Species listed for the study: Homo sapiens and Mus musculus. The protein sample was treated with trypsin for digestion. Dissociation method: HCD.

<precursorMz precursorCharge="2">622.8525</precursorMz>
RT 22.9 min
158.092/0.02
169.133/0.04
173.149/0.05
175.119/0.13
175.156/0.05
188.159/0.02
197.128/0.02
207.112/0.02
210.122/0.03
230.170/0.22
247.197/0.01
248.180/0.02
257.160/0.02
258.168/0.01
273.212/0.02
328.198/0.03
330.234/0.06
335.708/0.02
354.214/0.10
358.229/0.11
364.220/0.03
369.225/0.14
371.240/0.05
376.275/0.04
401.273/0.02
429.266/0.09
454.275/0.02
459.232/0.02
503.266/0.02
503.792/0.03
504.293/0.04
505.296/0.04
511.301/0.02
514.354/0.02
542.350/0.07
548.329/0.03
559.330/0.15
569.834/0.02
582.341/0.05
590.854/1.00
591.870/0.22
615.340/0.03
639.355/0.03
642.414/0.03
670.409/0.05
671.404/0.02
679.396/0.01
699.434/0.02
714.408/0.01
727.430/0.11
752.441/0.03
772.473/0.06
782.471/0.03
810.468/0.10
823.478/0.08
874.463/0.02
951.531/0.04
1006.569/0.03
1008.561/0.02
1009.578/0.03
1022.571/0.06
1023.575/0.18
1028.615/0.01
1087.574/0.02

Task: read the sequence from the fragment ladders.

From precursor m/z 622.8525 and charge 2+, the neutral mass comes to 1243.690 Da.

b series (read from the N-terminus; start 1.007, a proton):
b1 358.229: +357.222 = Q with the terminal +229.16
b2 429.266: +71.037 = A
b3 542.350: +113.084 = L/I
b4 670.409: +128.059 = Q
b5 727.430: +57.021 = G
b6 874.463: +147.033 = M(+15.99)
Subtracting water and the last b ion from MH+: 352.22 = an open gap

Together the steps give (+229.16)-QALQGM(+15.99){352.22}, with each open stretch written as its mass. I and L are not distinguished.

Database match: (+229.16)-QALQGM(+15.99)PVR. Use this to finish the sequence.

352.22: PVR, 352.222 by calculation
Total: 1243.691 Da calculated, 1243.690 Da from the precursor.

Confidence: firm
What each peak is: 175.119 = y1, 371.240 = y3, 358.229 = b1, 429.266 = b2, 542.350 = b3, 670.409 = b4, 727.430 = b5, 874.463 = b6, 158.092 = y1-NH3, 257.160 = y2-NH3, 354.214 = y3-NH3, 454.275 = y4-CH4SO, 511.301 = y5-CH4SO, 639.355 = y6-CH4SO, 752.441 = y7-CH4SO, 823.478 = y8-CH4SO, 810.468 = b6-CH4SO, 330.234 = a1, 401.273 = a2, 514.354 = a3, 642.414 = a4, 699.434 = a5, 590.854 = parent-CH4SO++, 230.170 = tag ion